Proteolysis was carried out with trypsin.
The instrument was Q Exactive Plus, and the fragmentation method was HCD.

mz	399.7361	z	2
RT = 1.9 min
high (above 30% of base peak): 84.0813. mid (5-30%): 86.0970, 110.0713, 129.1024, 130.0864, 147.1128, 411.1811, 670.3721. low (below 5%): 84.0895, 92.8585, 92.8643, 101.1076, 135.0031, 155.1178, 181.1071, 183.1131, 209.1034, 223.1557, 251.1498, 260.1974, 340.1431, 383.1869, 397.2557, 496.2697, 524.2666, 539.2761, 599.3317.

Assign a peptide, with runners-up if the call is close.
KAMAHIK (firm, 99%)

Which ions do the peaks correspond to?
84.0813 is Imm-K-NH3, 86.0970 is Imm-L/I, 101.1076 is a(1), 110.0713 is Imm-H, 129.1024 is y(1)-H2O, 130.0864 is y(1)-NH3, 147.1128 is y(1), 183.1131 is b(2)-NH3, 260.1974 is y(2), 340.1431 is MAH internal, 397.2557 is y(3), 411.1811 is AMAH internal, 539.2761 is b(5), 599.3317 is y(5), 670.3721 is y(6)